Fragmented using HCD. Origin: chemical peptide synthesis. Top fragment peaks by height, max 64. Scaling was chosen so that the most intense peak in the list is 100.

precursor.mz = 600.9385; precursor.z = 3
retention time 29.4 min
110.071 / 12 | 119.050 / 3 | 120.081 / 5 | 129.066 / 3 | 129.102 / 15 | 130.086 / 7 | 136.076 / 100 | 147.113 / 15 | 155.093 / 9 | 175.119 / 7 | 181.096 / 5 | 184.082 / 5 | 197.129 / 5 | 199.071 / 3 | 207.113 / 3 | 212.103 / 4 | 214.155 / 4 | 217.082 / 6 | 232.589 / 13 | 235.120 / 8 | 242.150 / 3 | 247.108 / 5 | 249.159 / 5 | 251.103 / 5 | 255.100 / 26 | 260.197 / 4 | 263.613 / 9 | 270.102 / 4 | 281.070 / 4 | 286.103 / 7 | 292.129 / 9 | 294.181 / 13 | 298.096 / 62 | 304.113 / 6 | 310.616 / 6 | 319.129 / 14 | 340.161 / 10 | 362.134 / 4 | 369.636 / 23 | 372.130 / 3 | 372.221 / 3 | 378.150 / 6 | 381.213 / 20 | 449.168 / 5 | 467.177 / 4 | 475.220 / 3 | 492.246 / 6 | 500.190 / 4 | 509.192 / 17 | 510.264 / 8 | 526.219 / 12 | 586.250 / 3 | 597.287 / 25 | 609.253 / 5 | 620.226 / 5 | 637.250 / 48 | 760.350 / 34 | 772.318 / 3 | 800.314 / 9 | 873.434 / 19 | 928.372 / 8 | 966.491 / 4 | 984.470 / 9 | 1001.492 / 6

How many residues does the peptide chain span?
It contains 14 residues.

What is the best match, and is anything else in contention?
HC(+57.02)PNQYQIYSESFK, probability 99%

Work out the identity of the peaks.
110.07,Imm-H
120.08,Imm-F
129.10,y1-H2O
130.09,y1-NH3
136.08,Imm-Y
147.11,y1
199.07,internal-SE-H2O
212.10,internal-PN
214.16,internal-QI-CO
217.08,internal-SE
242.15,internal-QI
251.10,internal-YS
255.10,b4^2
270.10,a2
286.10,internal-SES-H2O
292.13,internal-QY
294.18,y2
298.10,b2
304.11,internal-SES
310.62,b5-NH3^2
319.13,b5^2
340.16,internal-PNQ
381.21,y3
467.18,internal-YSES
492.25,y4-H2O
500.19,internal-C(+57.02)PNQ
509.19,b4
597.29,y5
609.25,a5
620.23,b5-NH3
637.25,b5
760.35,y6
772.32,a6
800.31,b6
873.43,y7
928.37,b7
984.47,y8-NH3
1001.49,y8

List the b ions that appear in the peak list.
b2, b4, b5, b6 and b7.

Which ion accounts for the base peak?
Peak at m/z 136.076, assigned Imm-Y: the immonium ion of tyrosine.

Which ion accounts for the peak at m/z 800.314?
The peak at m/z 800.314 is b6: the first 6 residues (HCPNQY), charge 1+.